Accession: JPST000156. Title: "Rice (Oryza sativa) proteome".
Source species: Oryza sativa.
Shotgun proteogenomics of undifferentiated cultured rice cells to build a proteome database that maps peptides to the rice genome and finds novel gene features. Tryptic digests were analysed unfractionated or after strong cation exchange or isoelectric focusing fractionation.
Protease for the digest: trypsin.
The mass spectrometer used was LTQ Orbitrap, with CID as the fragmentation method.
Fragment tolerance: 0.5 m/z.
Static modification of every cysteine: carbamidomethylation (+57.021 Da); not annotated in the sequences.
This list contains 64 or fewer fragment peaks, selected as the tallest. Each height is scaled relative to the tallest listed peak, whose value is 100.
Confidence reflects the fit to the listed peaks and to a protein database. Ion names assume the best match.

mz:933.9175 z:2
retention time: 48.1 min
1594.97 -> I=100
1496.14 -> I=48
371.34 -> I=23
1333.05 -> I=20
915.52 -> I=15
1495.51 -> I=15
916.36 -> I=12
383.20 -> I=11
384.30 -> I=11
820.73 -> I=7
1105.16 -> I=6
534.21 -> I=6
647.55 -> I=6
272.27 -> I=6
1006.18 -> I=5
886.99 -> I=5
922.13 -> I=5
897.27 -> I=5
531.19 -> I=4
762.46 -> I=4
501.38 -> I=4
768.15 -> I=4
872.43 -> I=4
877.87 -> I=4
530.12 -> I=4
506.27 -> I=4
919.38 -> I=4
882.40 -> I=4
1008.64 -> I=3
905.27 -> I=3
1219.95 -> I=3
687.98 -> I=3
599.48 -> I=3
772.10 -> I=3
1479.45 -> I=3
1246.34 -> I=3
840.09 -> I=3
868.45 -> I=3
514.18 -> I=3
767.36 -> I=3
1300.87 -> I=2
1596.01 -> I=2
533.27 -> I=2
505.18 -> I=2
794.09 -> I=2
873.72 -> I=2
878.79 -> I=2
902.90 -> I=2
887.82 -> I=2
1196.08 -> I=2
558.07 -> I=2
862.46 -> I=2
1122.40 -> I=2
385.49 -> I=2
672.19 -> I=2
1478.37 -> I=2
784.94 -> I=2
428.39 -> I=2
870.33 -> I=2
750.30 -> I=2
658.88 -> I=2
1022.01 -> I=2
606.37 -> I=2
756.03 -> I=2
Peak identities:
mz,ion
272.27,y2
371.34,y3
534.21,y4
647.55,y5
762.46,y6
1006.18,b8
1105.16,b9
1479.45,b12-NH3
1496.14,b12
Proposed peptides:
1. (+42.01)-MQNEEGQM(+15.99)VDLYVPR, 0.75
2. (+42.01)-M(+15.99)QNEEGQMVDLYVPR, 0.20